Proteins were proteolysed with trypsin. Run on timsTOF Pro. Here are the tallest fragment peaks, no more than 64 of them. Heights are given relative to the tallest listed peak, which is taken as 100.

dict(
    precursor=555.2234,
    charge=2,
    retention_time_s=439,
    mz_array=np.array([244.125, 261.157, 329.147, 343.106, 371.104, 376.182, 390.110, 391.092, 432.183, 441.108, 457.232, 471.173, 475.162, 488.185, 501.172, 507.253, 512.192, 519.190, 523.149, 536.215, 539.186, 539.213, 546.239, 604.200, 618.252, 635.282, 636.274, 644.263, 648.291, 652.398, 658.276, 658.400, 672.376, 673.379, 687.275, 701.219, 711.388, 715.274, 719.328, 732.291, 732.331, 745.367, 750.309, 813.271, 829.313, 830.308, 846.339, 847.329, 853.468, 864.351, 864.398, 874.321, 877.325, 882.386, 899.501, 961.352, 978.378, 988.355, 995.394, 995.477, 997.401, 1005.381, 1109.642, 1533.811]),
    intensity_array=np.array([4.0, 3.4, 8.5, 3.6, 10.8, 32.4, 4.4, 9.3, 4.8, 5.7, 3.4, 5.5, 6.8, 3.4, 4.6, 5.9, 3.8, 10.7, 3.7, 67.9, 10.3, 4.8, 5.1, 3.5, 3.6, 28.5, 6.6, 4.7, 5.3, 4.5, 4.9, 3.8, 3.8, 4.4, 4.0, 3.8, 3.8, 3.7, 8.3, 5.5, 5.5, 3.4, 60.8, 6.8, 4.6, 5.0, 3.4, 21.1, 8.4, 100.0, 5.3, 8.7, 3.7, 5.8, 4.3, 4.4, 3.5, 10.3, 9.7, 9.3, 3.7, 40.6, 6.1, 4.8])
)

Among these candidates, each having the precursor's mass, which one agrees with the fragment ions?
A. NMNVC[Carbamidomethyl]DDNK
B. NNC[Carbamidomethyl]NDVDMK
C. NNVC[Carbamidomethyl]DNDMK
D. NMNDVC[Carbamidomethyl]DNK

Answer: D

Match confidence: 99%
Ion assignments:
y(2) 261.157
int. NDV 329.147
b(3)-NH3 343.106
y(3) 376.182
int. C[Carbamidomethyl]DN 390.110
b(4) 475.162
y(4)-NH3 519.190
y(4) 536.215
y(5)-NH3 618.252
y(5) 635.282
y(6) 750.309
y(7)-H2O 846.339
y(7)-NH3 847.329
y(7) 864.351
y(8) 995.394